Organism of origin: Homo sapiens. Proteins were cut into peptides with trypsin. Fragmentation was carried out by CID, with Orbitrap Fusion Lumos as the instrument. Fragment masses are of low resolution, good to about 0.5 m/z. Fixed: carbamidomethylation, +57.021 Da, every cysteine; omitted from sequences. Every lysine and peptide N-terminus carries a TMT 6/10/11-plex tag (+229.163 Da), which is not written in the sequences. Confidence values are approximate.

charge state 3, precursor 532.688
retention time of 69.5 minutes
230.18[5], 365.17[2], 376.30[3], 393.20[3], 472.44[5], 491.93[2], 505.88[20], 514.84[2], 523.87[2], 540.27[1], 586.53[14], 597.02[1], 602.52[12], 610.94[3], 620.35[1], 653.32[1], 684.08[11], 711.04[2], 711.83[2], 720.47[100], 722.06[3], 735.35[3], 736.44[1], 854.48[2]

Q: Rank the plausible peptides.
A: YFIKPLK
Chance of being right: 99%
Other possibilities: none in contention

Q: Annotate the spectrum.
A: [(365.17, "a1"), (376.30, "y1"), (393.20, "b1"), (505.88, "b4²⁺"), (540.27, "b2"), (586.53, "y3"), (602.52, "y6²⁺"), (610.94, "b6²⁺"), (653.32, "b3")]

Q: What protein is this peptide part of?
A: Fibrinogen gamma chain (FGG, P02679), residues 193 to 199.

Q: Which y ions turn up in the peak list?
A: y1, y3 and y6.